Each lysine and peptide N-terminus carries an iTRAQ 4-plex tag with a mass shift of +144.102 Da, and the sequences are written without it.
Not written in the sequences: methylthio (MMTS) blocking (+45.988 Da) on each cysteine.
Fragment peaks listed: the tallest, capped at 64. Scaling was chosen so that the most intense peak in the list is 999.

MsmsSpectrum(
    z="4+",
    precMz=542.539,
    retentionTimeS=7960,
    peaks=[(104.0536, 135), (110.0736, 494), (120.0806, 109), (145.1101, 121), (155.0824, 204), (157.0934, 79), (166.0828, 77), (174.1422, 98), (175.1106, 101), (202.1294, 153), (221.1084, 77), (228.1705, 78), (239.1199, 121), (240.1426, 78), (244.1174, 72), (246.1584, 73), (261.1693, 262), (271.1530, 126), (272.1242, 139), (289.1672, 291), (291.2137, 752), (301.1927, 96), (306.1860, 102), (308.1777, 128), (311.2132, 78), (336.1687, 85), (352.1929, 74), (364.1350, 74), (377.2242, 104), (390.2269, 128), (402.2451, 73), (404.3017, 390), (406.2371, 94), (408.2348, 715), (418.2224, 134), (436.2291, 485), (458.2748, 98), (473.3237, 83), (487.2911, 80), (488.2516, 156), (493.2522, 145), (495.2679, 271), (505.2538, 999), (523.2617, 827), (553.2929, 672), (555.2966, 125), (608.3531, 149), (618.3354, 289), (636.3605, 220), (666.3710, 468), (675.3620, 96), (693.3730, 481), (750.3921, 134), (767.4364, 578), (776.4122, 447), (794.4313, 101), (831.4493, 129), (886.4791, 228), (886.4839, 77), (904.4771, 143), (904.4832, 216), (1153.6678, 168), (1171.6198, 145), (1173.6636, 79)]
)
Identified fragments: 291.21: y_1 | 404.30: y_2 | 553.29: y_3 | 666.37: y_4 | 767.44: y_5 | 904.48: y_6 | 202.13: b_1 | 289.17: b_2 | 436.23: b_3 | 523.26: b_4 | 693.37: b_6 | 794.43: b_7 | 750.39: y_5-NH3 | 886.48: y_6-H2O | 271.15: b_2-H2O | 418.22: b_3-H2O | 505.25: b_4-H2O | 618.34: b_5-H2O | 675.36: b_6-H2O | 776.41: b_7-H2O | 261.17: a_2 | 408.23: a_3 | 495.27: a_4 | 155.08: int PG | 364.14: int TIC | 104.05: imm(M) | 110.07: imm(H) | 120.08: imm(F) | 145.11: cleaved tag
Putative peptide: GSFSLGTMAPGIHTICIK (confidence 0.99)
Molecular formula: C90[13C]6H159N23[15N]2O25S3
Calculated monoisotopic mass: 2166.1243 Da
Intensity explained: 73%
Backbone bonds with an ion: 12 of 17
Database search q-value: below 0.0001
Stretches of unproven order: L5-G6, M8-I12

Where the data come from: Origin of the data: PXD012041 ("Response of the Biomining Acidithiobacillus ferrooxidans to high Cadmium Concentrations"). The biological material was derived from Acidithiobacillus ferrooxidans ATCC 53993. Conditions of this sample: strain: ATCC 53993; material: cells; itraq mix: control (114), adapted to 100 mM CdSO4 (115), 60 min shock in 75 mM CdSO4 (116). Enzyme: trypsin. Acquired on TripleTOF 5600.